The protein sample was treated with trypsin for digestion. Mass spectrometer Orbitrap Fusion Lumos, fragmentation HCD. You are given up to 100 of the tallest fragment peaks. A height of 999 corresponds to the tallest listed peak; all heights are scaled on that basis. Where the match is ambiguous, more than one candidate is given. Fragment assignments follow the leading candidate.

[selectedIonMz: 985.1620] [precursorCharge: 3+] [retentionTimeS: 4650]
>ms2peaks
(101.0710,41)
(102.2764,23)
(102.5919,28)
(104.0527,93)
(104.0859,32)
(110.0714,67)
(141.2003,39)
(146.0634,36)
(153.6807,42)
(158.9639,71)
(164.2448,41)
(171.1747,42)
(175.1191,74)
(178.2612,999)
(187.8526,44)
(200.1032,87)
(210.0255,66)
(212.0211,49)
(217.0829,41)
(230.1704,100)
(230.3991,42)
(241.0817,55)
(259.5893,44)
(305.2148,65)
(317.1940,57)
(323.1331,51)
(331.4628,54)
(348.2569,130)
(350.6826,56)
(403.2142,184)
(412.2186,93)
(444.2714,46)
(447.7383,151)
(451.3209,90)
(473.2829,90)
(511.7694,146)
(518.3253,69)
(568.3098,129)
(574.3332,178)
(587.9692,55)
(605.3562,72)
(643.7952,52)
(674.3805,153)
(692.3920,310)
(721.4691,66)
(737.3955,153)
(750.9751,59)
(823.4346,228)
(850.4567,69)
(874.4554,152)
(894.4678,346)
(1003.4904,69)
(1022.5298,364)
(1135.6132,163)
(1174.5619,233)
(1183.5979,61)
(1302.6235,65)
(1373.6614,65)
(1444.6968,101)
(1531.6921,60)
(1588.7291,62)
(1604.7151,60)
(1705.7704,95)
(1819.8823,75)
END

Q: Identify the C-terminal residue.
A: That is arginine (R).

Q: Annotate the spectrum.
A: y1 (175.1191); y3 (317.1940); y5 (473.2829); y6 (574.3332); y7 (737.3955); y8 (874.4554); y9 (1003.4904); y11 (1174.5619); y12 (1302.6235); y13 (1373.6614); y14 (1444.6968); y15 (1604.7151); y16 (1705.7704); b3 (518.3253); b4 (605.3562); b5 (692.3920); b6 (823.4346); b7 (894.4678); b8 (1022.5298); b9 (1135.6132); b5-H2O (674.3805); internal AQ (200.1032); imm. Q (101.0710); imm. M (104.0527); imm. H (110.0714); cleaved tag (305.2148)

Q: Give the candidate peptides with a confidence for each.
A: [TMTpro]-GVGSSMAQLLTC[Carbamidomethyl]AAQGNEHYTGVAAR, probability 0.99

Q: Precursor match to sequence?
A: The computed m/z is 985.1575; the error is therefore +4.6 ppm.

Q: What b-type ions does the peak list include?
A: b3, b4, b5, b6, b7, b8 and b9.

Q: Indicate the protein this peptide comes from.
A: Talin-2 (Tln2, Q71LX4), residues 1100 to 1125.